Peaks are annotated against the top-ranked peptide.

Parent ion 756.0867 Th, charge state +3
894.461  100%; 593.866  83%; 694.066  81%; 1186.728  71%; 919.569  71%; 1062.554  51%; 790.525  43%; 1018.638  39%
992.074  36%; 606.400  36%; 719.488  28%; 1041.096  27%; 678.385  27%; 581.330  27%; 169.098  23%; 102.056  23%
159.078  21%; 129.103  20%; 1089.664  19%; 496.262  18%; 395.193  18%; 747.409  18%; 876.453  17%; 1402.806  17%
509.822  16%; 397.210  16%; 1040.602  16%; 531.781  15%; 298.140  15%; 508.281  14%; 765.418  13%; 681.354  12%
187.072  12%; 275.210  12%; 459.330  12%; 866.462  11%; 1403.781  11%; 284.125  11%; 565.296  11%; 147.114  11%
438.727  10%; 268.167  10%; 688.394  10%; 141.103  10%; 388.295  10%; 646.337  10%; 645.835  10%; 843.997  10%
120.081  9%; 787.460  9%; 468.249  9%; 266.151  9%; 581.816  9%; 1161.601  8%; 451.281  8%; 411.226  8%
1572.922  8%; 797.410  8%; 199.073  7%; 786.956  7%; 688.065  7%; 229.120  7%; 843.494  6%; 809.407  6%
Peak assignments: 147.114 -> y1, 275.210 -> y2, 388.295 -> y3, 459.330 -> y4, 606.400 -> y5, 719.488 -> y6, 790.525 -> y7, 919.569 -> y8, 1018.638 -> y9, 509.822 -> y9^2, 1089.664 -> y10, 1186.728 -> y11, 593.866 -> y11^2, 1402.806 -> y13, 1572.922 -> y15, 786.956 -> y15^2, 843.494 -> y16^2, 992.074 -> y19^2, 1040.602 -> y20^2, 694.066 -> y20^3, 187.072 -> b2, 284.125 -> b3, 129.103 -> y1-H2O, 451.281 -> y8-H2O^2, 159.078 -> a2, 141.103 -> internal AP-CO, 169.098 -> internal AP, 229.120 -> internal VE, 266.151 -> internal APP, 268.167 -> internal PAV, 298.140 -> internal PAE, 395.193 -> internal PPAE, 397.210 -> internal EPAV, 411.226 -> internal PAEL, 468.249 -> internal PAELG, 508.281 -> internal PPAEL, 581.330 -> internal PAELGL, 102.056 -> imm. E, 120.081 -> imm. F, 787.460 -> y15^2 13C, 843.997 -> y16^2 13C, 1041.096 -> y20^2 13C
Match: DAPPAELGLSEPAVEAIFALKK [99%]
PTMs: none
Elemental formula: C104H168N24O32
Calculated mass: 2265.2256 Da
Error: +5.6 ppm
Matched intensity: 71%
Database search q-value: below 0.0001
Source protein: Periplasmic chaperone PpiD (C3Y92_03140, A0A4P6HMG5)
Position in protein: 434-455
Observed mass: 2265.238 Da

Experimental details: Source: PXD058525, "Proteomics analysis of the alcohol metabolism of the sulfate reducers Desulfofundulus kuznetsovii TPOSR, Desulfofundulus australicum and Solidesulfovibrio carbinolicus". The protein sample was treated with trypsin for digestion. Mass spectrometer: Orbitrap Exploris 480. Fragmentation method: HCD.